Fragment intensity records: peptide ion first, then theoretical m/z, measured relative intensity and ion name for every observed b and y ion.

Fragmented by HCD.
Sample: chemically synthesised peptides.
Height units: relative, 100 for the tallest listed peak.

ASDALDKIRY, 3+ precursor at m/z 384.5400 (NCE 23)
#1 159.076 <6> b2
#2 182.081 <1> y1
#3 274.103 <3> b3
#4 290.184 <1> y4^2
#5 338.182 <1> y2
#6 345.140 <1> b4
#7 347.698 <1> y5^2
#8 404.240 <4> y6^2
#9 439.758 <12> y7^2
#10 451.266 <3> y3
#11 485.769 <1> b9^2
#12 497.272 <47> y8^2
#13 540.788 <100> y9^2
#14 579.361 <3> y4
#15 694.388 <6> y5
#16 807.472 <2> y6
#17 878.509 <1> y7

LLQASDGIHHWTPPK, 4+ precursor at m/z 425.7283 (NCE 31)
#1 147.113 <29> y1
#2 171.113 <12> y3^2
#3 227.175 <17> b2
#4 244.166 <36> y2
#5 341.218 <100> y3
#6 355.234 <4> b3
#7 358.194 <5> y9^3
#8 383.206 <12> y6^2
#9 420.216 <7> b11^3
#10 425.547 <7> y11^3
#11 442.266 <11> y4
#12 449.226 <6> y12^3
#13 451.735 <24> y7^2
#14 486.249 <38> b13^3
#15 508.277 <5> y8^2
#16 536.780 <26> b10^2
#17 536.788 <26> y9^2
#18 594.301 <17> y10^2
#19 628.345 <8> y5
#20 637.817 <25> y11^2
#21 673.336 <19> y12^2
#22 737.365 <6> y13^2
#23 765.404 <11> y6
#24 902.463 <5> y7

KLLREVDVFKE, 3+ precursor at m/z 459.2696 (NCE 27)
#1 148.060 <53> y1
#2 242.186 <2> b2
#3 261.650 <1> y4^2
#4 276.155 <21> y2
#5 320.711 <2> b5^2
#6 370.245 <3> b6^2
#7 423.224 <9> y3
#8 427.758 <23> b7^2
#9 477.293 <19> b8^2
#10 511.269 <3> y8^2
#11 522.292 <9> y4
#12 550.827 <17> b9^2
#13 567.811 <55> y9^2
#14 614.874 <8> b10^2
#15 624.353 <100> y10^2
#16 637.319 <8> y5
#17 739.482 <1> b6
#18 854.509 <7> b7
#19 953.578 <12> b8
#20 1100.646 <10> b9

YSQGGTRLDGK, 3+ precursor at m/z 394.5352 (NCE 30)
#1 147.113 <49> y1
#2 204.134 <100> y2
#3 402.222 <38> y8^2
#4 466.251 <18> y9^2
#5 509.767 <73> y10^2
#6 803.437 <74> y8

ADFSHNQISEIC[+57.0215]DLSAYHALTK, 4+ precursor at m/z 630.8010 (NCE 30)
#1 147.113 <21> y1
#2 187.071 <40> b2
#3 248.160 <24> y2
#4 361.245 <14> y3
#5 400.670 <26> b7^2
#6 402.224 <4> y7^2
#7 426.876 <4> y11^3
#8 432.282 <19> y4
#9 445.740 <15> y8^2
#10 457.212 <5> b8^2
#11 464.571 <9> y12^3
#12 500.728 <11> b9^2
#13 502.282 <7> y9^2
#14 559.796 <18> y10^2
#15 569.341 <32> y5
#16 639.811 <92> y11^2
#17 672.274 <18> b6
#18 696.353 <44> y12^2
#19 700.677 <5> y18^3
#20 732.404 <33> y6
#21 760.874 <21> y13^2
#22 778.711 <15> y20^3
#23 800.332 <100> b7
#24 803.441 <38> y7
#25 804.390 <70> y14^2
#26 817.053 <5> y21^3
#27 860.932 <4> y15^2
#28 890.473 <90> y8
#29 913.416 <24> b8
#30 1003.557 <33> y9
#31 1118.584 <46> y10
#32 1129.491 <16> b10
#33 1278.615 <31> y11

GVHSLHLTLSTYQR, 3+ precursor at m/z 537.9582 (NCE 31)
#1 157.097 <19> b2
#2 175.119 <15> y1
#3 294.156 <14> b3
#4 303.178 <6> y2
#5 316.169 <50> b6^2
#6 327.664 <2> y5^2
#7 372.711 <40> b7^2
#8 381.188 <6> b4
#9 423.235 <47> b8^2
#10 466.241 <16> y3
#11 479.777 <6> b9^2
#12 494.272 <8> b5
#13 523.293 <6> b10^2
#14 559.801 <11> y9^2
#15 567.289 <31> y4
#16 631.331 <40> b6
#17 654.321 <100> y5
#18 659.859 <8> y11^2
#19 719.378 <12> b13^2
#20 728.389 <29> y12^2
#21 744.415 <4> b7
#22 767.405 <63> y6
#23 845.463 <3> b8
#24 868.452 <66> y7
#25 981.536 <10> y8

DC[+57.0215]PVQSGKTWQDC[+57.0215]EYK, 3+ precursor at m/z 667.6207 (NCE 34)
#1 147.113 <56> y1
#2 276.065 <100> b2
#3 310.176 <75> y2
#4 373.118 <8> b3
#5 439.219 <12> y3
#6 599.249 <48> y4
#7 600.245 <10> b5
#8 629.282 <5> y9^2
#9 657.793 <11> y10^2
#10 701.309 <32> y11^2
#11 701.806 <23> b12^2
#12 714.276 <41> y5
#13 765.338 <45> y12^2
#14 814.872 <37> y13^2
#15 842.335 <44> y6
#16 863.399 <71> y14^2
#17 1028.414 <40> y7
#18 1129.462 <50> y8
#19 1257.557 <6> y9
#20 1314.578 <18> y10
#21 1401.610 <18> y11

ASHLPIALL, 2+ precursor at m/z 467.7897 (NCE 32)
#1 132.102 <44> y1
#2 245.186 <26> y2
#3 253.640 <2> b5^2
#4 296.135 <70> b3
#5 310.182 <3> b6^2
#6 316.223 <1> y3
#7 345.700 <3> b7^2
#8 402.242 <1> b8^2
#9 409.219 <100> b4
#10 506.272 <11> b5
#11 526.360 <1> y5
#12 619.356 <30> b6
#13 690.393 <68> b7
#14 776.503 <1> y7
#15 803.477 <10> b8

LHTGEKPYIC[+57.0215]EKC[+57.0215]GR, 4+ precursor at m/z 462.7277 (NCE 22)
#1 251.150 <27> b2
#2 260.637 <2> y4^2
#3 333.682 <2> b6^2
#4 352.198 <2> b3
#5 382.208 <2> b7^2
#6 392.171 <4> y3
#7 394.851 <26> y9^3
#8 405.173 <2> y6^2
#9 437.550 <3> y10^3
#10 461.715 <3> y7^2
#11 499.571 <9> y12^3
#12 520.266 <6> y4
#13 533.254 <100> y13^3
#14 538.262 <8> b5
#15 543.247 <6> y8^2
#16 578.940 <19> y14^3
#17 591.773 <39> y9^2
#18 600.298 <4> b10^2
#19 655.821 <1> y10^2
#20 666.357 <4> b6

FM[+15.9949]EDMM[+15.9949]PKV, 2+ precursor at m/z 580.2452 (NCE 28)
#1 295.111 <33> b2
#2 343.234 <36> y3
#3 424.154 <11> b3
#4 490.269 <8> y4
#5 506.711 <23> y8^2
#6 539.181 <6> b4
#7 621.310 <18> y5
#8 736.337 <21> y6
#9 817.257 <8> b6
#10 865.379 <100> y7
#11 1012.415 <16> y8

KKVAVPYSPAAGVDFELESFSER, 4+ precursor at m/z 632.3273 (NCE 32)
#1 129.102 <13> b2^2
#2 175.119 <22> y1
#3 257.197 <4> b2
#4 263.689 <1> b5^2
#5 269.635 <5> y4^2
#6 304.162 <11> y2
#7 312.216 <5> b6^2
#8 313.151 <4> y5^2
#9 356.266 <4> b3
#10 377.672 <1> y6^2
#11 390.561 <1> b12^3
#12 391.194 <48> y3
#13 393.747 <5> b7^2
#14 423.584 <1> b13^3
#15 427.303 <4> b4
#16 434.214 <4> y7^2
#17 437.263 <10> b8^2
#18 461.926 <1> b14^3
#19 485.790 <2> b9^2
#20 521.308 <7> b10^2
#21 526.371 <46> b5
#22 538.262 <37> y4
#23 556.827 <9> b11^2
#24 572.269 <1> y9^2
#25 585.338 <16> b12^2
#26 623.424 <1> b6
#27 625.294 <100> y5
#28 634.872 <10> b13^2
#29 692.385 <43> b14^2
#30 754.337 <71> y6
#31 765.919 <18> b15^2
#32 786.487 <5> b7
#33 827.391 <4> y15^2
#34 830.441 <30> b16^2
#35 867.421 <31> y7
#36 870.907 <1> y16^2
#37 873.519 <11> b8
#38 886.983 <6> b17^2
#39 951.504 <1> b18^2
#40 996.463 <7> y8
#41 1041.609 <2> b10
#42 1112.646 <2> b11
#43 1143.532 <3> y9
#44 1169.668 <2> b12
#45 1258.559 <2> y10
#46 1268.736 <1> b13

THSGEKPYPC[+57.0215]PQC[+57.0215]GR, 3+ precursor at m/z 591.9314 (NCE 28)
#1 175.119 <1> y1
#2 232.140 <1> y2
#3 239.114 <51> b2
#4 309.145 <6> y5^2
#5 320.656 <1> b6^2
#6 326.146 <6> b3
#7 369.182 <2> b7^2
#8 383.167 <1> b4
#9 389.160 <1> y6^2
#10 392.171 <2> y3
#11 437.687 <27> y7^2
#12 450.714 <12> b8^2
#13 499.241 <4> b9^2
#14 512.210 <3> b5
#15 519.218 <1> y8^2
#16 520.230 <1> y4
#17 567.745 <4> y9^2
#18 579.256 <11> b10^2
#19 617.282 <36> y5
#20 631.792 <6> y10^2
#21 640.305 <4> b6
#22 691.812 <1> b12^2
#23 696.313 <1> y11^2
#24 724.824 <15> y12^2
#25 737.358 <1> b7
#26 768.340 <100> y13^2
#27 777.313 <7> y6
#28 836.870 <1> y14^2
#29 874.366 <32> y7
#30 900.421 <8> b8
#31 1037.429 <3> y8
#32 1134.482 <15> y9
#33 1157.504 <1> b10

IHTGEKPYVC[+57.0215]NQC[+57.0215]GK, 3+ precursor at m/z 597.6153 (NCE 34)
#1 147.113 <10> y1
#2 204.134 <18> y2
#3 251.150 <100> b2
#4 352.198 <9> b3
#5 364.165 <26> y3
#6 383.652 <3> y6^2
#7 433.186 <1> y7^2
#8 463.740 <1> b8^2
#9 492.223 <8> y4
#10 513.274 <3> b9^2
#11 538.262 <5> b5
#12 563.244 <15> y9^2
#13 593.290 <3> b10^2
#14 606.266 <18> y5
#15 627.292 <14> y10^2
#16 650.311 <2> b11^2
#17 666.357 <3> b6
#18 691.813 <2> y11^2
#19 714.340 <1> b12^2
#20 720.324 <10> y12^2
#21 766.297 <50> y6
#22 770.848 <43> y13^2
#23 839.377 <5> y14^2
#24 865.365 <30> y7
#25 926.473 <1> b8
#26 1028.429 <14> y8
#27 1125.482 <67> y9
#28 1253.577 <2> y10